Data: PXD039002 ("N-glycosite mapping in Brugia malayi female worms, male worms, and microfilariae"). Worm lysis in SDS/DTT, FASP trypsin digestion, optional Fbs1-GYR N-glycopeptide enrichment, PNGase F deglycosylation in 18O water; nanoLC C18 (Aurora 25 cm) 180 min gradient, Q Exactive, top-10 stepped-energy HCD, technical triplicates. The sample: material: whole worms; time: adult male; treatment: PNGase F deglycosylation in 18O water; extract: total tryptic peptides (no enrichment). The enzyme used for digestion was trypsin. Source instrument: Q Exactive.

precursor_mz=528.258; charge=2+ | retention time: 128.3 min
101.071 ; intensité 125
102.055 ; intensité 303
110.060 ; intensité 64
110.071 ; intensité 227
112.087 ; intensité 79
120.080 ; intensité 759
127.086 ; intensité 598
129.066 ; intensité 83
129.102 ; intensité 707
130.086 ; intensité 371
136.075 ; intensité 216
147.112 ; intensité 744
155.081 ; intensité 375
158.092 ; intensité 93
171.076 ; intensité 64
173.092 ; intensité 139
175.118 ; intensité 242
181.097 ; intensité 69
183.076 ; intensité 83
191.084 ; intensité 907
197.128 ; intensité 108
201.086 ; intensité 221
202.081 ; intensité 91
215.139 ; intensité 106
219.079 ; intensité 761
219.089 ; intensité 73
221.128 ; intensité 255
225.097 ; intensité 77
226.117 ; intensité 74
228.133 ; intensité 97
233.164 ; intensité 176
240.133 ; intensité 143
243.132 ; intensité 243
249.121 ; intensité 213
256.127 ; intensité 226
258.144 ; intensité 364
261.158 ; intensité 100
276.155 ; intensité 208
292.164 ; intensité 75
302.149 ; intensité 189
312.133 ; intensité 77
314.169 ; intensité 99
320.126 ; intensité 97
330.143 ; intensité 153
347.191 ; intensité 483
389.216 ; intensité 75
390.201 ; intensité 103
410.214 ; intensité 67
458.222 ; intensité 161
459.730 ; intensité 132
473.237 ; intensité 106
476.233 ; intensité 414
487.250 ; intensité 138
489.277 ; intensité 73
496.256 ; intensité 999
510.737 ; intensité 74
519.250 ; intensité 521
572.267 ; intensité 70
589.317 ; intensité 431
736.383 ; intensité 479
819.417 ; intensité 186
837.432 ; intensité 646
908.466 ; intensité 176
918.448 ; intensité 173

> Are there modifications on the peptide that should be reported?
Yes, the peptide is modified: oxidation on M1.

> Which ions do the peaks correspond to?
parent-CH4SO++ at 496.256 | a2 at 191.084 | b2 at 219.079 | Imm-F at 120.080 | y1 at 147.112 | y1-H2O at 129.102 | y7 at 837.432 | parent-H2O++ at 519.250 | y3 at 347.191 | y6 at 736.383 | y5 at 589.317 | y4 at 476.233 | b2-CH4SO at 155.081 | y1-NH3 at 130.086 | y2-H2O at 258.144 | Imm-E at 102.055 | int(TF-CO) at 221.128 | int(LE) at 243.132 | b3-CH4SO at 256.127 | int(EA) at 201.086 | int(TF) at 249.121 | y2 at 276.155 | y7-H2O at 819.417 | y8 at 908.466 | int(FL-CO) at 233.164 | y4-H2O at 458.222 | int(AT) at 173.092 | int(LE-CO) at 215.139 | int(FLE) at 390.201 | int(FL) at 261.158 | int(LEA) at 314.169 | b3 at 320.126 | int(EA-H2O) at 183.076 | y7-H2O++ at 410.214

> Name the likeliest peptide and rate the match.
M[Oxidation]ATFLEAEK, almost certain

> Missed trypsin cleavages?
No site was missed.

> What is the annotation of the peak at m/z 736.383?
m/z 736.383 is y6: the last 6 residues (FLEAEK), charge 1+.